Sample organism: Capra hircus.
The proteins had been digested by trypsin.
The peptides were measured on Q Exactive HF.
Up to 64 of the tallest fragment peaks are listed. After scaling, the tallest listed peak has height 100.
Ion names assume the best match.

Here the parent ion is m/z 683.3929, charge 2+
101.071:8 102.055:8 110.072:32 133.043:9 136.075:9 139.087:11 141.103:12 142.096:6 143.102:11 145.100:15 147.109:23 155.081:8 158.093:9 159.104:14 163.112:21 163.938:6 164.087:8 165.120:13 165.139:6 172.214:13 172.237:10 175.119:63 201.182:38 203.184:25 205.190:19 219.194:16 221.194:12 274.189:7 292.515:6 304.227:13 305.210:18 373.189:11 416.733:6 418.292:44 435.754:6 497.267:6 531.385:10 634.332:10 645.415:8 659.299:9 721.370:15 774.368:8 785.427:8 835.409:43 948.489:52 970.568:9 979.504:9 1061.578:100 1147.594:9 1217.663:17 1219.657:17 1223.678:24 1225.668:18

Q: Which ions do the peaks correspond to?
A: 175.119: y1 | 274.189: y2 | 634.332: y5 | 721.370: y6 | 835.409: y7 | 948.489: y8 | 418.292: b1 | 531.385: b2 | 645.415: b3 | 979.504: b6 | 158.093: y1-NH3 | 373.189: C(+57.02)LV internal | 133.043: C(cam) immonium | 305.210: whole tag

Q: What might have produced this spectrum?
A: (+304.21)-LINSSC(+57.02)LVR, probability 99%

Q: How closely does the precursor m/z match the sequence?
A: Theoretical m/z = 683.3949, thus error = -2.9 ppm.

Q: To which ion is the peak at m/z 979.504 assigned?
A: m/z 979.504, ion b6, the first 6 residues (LINSSC), charge 1+.

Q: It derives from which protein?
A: Growth regulating estrogen receptor binding 1 (GREB1, A0A452F1R9), residues 1053 to 1061; it is shared, with other genes numbering 2.

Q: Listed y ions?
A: y1, y2, y5, y6, y7 and y8.